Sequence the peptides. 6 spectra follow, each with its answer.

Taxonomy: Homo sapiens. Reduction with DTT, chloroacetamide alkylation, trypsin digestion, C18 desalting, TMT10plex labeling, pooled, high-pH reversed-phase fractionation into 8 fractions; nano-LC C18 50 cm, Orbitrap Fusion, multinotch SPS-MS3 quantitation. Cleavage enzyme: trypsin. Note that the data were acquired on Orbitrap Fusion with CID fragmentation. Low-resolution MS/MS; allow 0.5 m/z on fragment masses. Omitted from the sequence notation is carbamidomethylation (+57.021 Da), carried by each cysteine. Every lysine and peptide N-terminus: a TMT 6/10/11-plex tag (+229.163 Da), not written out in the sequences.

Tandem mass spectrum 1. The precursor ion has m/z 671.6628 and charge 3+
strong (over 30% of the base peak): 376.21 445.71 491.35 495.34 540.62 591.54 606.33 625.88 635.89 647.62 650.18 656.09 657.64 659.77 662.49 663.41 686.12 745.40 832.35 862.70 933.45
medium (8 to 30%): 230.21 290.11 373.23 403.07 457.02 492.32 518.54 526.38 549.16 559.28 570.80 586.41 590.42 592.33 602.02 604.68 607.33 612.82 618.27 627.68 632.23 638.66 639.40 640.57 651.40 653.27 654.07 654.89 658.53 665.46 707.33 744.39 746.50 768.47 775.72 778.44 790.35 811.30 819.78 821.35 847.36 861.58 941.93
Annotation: 290.11 y2, 373.23 y6^2, 403.07 y3, 540.62 b7^2, 591.54 b8^2, 625.88 b9-H2O^2, 707.33 b4, 745.40 y6, 746.50 y6 M+1, 821.35 b5, 832.35 y7, 862.70 b13^2, 933.45 y8
Possible sequences:
1. YVSQNCVTSPMNIDR (90%)

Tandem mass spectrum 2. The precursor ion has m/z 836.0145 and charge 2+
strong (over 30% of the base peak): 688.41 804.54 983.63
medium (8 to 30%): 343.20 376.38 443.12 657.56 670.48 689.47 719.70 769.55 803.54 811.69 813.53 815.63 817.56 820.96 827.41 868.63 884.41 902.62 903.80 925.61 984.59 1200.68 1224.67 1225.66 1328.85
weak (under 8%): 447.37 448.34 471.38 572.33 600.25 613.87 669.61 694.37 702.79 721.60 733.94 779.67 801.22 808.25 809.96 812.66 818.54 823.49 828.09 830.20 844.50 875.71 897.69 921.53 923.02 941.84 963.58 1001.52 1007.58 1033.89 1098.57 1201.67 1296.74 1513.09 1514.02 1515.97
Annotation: 343.20 b1, 376.38 y1, 447.37 y2, 471.38 b2, 670.48 b4, 688.41 y4, 689.47 y4 M+1, 769.55 b5, 803.54 y5, 868.63 b6, 902.62 y6, 983.63 b7, 984.59 b7 M+1, 1200.68 y9, 1201.67 y9 M+1, 1224.67 b9, 1328.85 y10
Possible sequences:
1. LQAQVVDLQAK (99%)

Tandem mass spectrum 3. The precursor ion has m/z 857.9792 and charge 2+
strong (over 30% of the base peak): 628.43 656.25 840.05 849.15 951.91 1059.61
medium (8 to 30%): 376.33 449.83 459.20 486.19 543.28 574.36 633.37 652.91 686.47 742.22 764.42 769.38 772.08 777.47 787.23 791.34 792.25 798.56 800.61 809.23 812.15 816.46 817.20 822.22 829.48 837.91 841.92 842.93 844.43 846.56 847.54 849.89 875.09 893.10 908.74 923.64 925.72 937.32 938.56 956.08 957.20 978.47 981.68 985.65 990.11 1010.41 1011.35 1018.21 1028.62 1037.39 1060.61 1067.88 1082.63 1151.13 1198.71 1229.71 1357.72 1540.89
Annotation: 486.19 b2, 543.28 b3, 628.43 a4, 633.37 y5, 656.25 b4, 764.42 y6, 849.15 parent-H2O^2, 923.64 a7, 1059.61 y9, 1060.61 y9 M+1, 1082.63 b8, 1229.71 y11, 1357.72 y12, 1540.89 b12
Possible sequences:
1. QQGLPVVMPVFDR (99%)

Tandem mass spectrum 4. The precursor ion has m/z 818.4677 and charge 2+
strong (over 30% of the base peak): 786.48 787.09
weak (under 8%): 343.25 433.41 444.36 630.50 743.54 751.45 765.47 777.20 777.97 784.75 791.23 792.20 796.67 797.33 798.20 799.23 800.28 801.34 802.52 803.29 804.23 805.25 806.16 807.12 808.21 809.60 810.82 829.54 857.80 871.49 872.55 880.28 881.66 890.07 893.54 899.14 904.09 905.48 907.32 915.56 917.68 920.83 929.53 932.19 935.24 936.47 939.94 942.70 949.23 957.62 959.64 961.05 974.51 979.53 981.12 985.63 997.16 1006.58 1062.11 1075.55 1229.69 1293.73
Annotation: 343.25 b1, 630.50 b3, 743.54 b4, 765.47 y5, 871.49 b5, 872.55 b5 M+1, 1006.58 y7, 1293.73 y9
Possible sequences:
1. LTWLQNM(ox)AGK (90%)

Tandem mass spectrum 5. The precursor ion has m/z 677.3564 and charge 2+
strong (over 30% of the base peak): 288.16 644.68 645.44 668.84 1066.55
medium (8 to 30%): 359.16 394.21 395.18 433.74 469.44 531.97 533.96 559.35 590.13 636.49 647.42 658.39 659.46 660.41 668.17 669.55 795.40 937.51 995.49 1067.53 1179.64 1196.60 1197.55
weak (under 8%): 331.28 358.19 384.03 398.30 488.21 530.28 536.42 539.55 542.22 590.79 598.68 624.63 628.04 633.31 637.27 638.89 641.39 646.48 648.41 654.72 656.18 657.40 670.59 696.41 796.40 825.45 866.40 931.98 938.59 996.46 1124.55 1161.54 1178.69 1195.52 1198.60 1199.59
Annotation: 288.16 y2, 331.28 a1, 359.16 b1, 398.30 b2-H2O, 433.74 b6^2, 469.44 b7^2, 488.21 y4, 530.28 b3, 533.96 b8^2, 559.35 y5, 641.39 b4-NH3, 658.39 b4, 668.84 parent-H2O^2, 696.41 y6, 795.40 b5, 796.40 b5 M+1, 866.40 b6, 937.51 b7, 995.49 y9, 996.46 y9 M+1, 1066.55 b8, 1067.53 b8 M+1, 1161.54 b9-H2O, 1179.64 b9
Possible sequences:
1. EGNQHAAELR (99%)

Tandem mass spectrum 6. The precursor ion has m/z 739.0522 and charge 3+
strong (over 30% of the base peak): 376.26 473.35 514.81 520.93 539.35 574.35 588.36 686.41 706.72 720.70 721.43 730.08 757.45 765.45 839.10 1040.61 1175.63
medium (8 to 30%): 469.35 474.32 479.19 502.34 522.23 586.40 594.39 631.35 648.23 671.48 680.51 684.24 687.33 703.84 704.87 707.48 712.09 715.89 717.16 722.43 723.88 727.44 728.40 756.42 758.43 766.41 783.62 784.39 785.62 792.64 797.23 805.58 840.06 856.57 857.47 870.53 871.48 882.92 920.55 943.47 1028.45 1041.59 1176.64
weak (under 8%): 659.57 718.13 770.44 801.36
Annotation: 376.26 y1, 479.19 b6^2, 514.81 b7^2, 520.93 y7^2, 539.35 y2, 588.36 b8^2, 594.39 y8^2, 671.48 b10-H2O^2, 680.51 b10^2, 686.41 y3, 687.33 y3 M+1, 730.08 b11^2, 756.42 b12-H2O^2, 757.45 y4, 758.43 y4 M+1, 765.45 b12^2, 839.10 b13^2, 856.57 y5, 920.55 b14^2, 943.47 y6, 1028.45 b7, 1040.61 y7, 1041.59 y7 M+1, 1175.63 b8, 1176.64 b8 M+1
Possible sequences:
1. MHEGICAFPSVAFYK (99%)